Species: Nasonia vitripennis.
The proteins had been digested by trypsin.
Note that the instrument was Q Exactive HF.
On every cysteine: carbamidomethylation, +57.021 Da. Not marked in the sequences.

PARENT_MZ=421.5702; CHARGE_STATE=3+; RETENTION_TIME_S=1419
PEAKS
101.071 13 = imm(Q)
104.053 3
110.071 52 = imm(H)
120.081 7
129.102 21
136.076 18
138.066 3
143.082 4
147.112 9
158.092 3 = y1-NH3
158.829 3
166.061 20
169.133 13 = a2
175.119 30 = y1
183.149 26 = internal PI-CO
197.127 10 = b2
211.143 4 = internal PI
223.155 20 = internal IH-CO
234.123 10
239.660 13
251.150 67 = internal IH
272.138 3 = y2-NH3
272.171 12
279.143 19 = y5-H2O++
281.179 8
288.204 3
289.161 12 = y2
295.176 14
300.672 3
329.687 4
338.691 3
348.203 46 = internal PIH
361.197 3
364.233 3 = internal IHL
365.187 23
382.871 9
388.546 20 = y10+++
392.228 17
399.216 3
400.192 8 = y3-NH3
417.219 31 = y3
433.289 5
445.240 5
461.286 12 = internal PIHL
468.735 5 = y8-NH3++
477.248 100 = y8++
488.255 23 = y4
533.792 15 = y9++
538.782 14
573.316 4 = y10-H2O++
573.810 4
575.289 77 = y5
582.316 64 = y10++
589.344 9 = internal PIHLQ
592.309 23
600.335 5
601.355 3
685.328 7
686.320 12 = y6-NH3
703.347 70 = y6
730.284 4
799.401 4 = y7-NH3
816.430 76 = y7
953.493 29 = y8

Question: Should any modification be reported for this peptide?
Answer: The answer is no.

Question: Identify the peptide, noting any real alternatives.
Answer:
  VPIHLQSAQNR, probability 99%